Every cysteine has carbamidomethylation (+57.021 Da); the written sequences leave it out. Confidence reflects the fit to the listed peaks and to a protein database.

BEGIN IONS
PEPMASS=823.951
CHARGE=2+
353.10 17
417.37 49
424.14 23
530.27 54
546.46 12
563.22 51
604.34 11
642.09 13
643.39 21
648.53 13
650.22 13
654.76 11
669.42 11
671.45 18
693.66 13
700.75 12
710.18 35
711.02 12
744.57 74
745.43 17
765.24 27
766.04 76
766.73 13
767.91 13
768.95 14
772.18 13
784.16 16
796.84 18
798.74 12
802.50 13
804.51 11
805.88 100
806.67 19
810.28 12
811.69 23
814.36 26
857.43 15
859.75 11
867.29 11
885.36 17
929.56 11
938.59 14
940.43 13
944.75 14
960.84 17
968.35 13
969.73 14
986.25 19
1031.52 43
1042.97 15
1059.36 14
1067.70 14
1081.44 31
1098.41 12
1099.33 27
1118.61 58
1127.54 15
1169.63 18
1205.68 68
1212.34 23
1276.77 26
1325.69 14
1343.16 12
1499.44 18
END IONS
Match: EQLASSSSITLLLER
Conf.: 0.99
Other possibilities: -
PTMs: none
Elemental formula: C70H123N19O26
Theoretical neutral mass: 1645.8887 Da
Explained intensity: 35%
Cleavages seen: 10 of 14
Neutral mass: 1645.887 Da
Identified fragments:
353.10 b3-H2O
417.37 y3
424.14 b4-H2O
530.27 y4
643.39 y5
744.57 y6
745.43 y6 M+1
857.43 y7
885.36 b9-H2O
944.75 y8
1031.52 y9
1118.61 y10
1205.68 y11
1276.77 y12
1325.69 b13-H2O

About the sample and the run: Sample species: Oryza sativa. The sample: material: undifferentiated cultured cells; extract: tryptic digest. The proteins had been digested by trypsin. The data come from LTQ Orbitrap. Fragment tolerance: 0.5 m/z.